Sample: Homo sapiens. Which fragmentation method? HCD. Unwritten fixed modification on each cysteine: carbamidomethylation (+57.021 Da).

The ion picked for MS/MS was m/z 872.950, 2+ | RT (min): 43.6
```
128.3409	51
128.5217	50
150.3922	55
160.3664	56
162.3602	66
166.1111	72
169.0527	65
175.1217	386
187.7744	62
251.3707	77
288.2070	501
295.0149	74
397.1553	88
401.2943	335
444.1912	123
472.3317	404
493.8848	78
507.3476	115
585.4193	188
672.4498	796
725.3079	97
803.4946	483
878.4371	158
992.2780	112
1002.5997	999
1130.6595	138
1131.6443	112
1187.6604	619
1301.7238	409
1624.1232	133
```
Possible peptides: {"SGGGGQNGQQAMSLAILR": "very strong"}
PTMs: none
Elemental formula: C70H121N25O25S
Intensity explained: 70%
Backbone bonds with an ion: 10 of 17
Protein match: Potassium voltage-gated channel subfamily A member 6 (KCNA6, P17658)
Species: Homo sapiens
Precursor neutral mass: 1743.885 Da
What each peak is: {"175.1217": "y1", "288.2070": "y2", "401.2943": "y3", "472.3317": "y4", "585.4193": "y5", "672.4498": "y6", "803.4946": "y7", "1002.5997": "y9", "1130.6595": "y10", "1301.7238": "y12", "444.1912": "b6", "725.3079": "b9-H2O"}